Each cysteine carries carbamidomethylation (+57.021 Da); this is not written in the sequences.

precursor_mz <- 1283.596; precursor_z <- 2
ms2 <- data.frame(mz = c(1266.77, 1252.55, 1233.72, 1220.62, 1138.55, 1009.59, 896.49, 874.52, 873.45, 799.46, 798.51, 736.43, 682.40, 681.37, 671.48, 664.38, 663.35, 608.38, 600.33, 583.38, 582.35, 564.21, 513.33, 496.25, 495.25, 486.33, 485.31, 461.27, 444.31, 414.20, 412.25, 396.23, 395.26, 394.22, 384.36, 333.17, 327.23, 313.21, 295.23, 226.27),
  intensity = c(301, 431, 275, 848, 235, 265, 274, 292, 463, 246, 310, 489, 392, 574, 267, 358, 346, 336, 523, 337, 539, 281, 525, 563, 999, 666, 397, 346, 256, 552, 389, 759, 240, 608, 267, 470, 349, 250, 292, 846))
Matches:
1. TPQSVSVVTNEEM(+15.99)QM(+15.99)HQFQSVK (90%)
Calculated mass: 2565.1839 Da; Share of listed intensity explained: 49%; Cleavages seen: 10 of 21; Precursor neutral mass: 2565.177 Da; Order not shown by the fragments: T1-Q3, T9-M15, S20-K22
Peaks accounted for:
mz,ion
333.17,y3 +SVK
461.27,y4 +Q
608.38,y5 +F
736.43,y6 +Q
873.45,y7 +H
327.23,b3 +TPQ
414.20,b4 +S
513.33,b5 +V
600.33,b6 +S
798.51,b8 +VV
444.31,y4-NH3
396.23,b4-H2O
495.25,b5-H2O
582.35,b6-H2O
681.37,b7-H2O
485.31,a5
671.48,a7
874.52,y7 M+1

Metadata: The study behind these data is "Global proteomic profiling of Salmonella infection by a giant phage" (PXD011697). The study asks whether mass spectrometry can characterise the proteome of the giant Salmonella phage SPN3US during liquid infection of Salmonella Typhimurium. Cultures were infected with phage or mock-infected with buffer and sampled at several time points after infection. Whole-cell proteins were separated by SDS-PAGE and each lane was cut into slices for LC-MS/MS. Digestion was done with trypsin. The measurements were made on Orbitrap Fusion Lumos. Low-resolution MS/MS; allow 0.5 m/z on fragment masses.